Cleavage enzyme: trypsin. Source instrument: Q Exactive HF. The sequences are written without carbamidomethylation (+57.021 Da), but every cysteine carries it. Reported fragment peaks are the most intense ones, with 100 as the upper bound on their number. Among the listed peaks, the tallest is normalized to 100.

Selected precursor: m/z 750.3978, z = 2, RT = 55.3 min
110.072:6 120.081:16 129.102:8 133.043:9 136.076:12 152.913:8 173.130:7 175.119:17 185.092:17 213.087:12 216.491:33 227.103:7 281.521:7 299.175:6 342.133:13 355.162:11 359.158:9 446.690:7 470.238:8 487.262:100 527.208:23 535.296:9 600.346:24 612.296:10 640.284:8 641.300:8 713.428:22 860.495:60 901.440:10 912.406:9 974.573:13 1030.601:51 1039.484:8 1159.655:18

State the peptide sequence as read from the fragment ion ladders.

A precursor at m/z 750.3978 with charge 2+ means a neutral mass of 1498.781 Da.

The y series goes from the C-terminus, and its starting value is water plus a proton (19.018):
y1 175.119: +156.101 = R
y(n) 487.262: +312.143 = an unresolved gap
y(n) 600.346: +113.084 = L/I
y(n) 713.428: +113.082 = L/I
y(n) 860.495: +147.067 = F
y(n) 1030.601: +170.106 = possibly A + V, or G + L/I (order not shown)
Last y ion to MH+: 469.19 = an unresolved gap

b series, read from the N-terminus, starting from a proton (1.007):
b2 213.087: +212.080 = possibly D + P (order not shown)
b3 342.133: +129.046 = E
b5 527.208: +185.075 = possibly A + N, or G + Q (order not shown)
b6 640.284: +113.076 = L/I

From b 342.133, y 1030.601 and the neutral mass: 128.06 = Q
From b 527.208, y 1030.601 and the neutral mass: 57.01 = G

Sequence with mass gaps: (212.080 Da)EQGLFLL(312.143 Da)R. Any L could be I.

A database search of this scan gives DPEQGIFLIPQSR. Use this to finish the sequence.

DP accounts for the 212.080 gap (calc. 212.080).
PQS accounts for the 312.143 gap (calc. 312.143).
Calculated mass 1498.778 Da; observed 1498.781 Da.

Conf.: 99%
Marked peaks: y4 (487.26) | y7 (860.50) | y9 (1030.60) | y5 (600.35) | b5 (527.21) | y6 (713.43) | a2 (185.09) | y1 (175.12) | Imm-F (120.08) | b3 (342.13) | b2 (213.09) | int PEQ (355.16) | a6 (612.30) | b6 (640.28) | y4-NH3 (470.24) | int PE (227.10)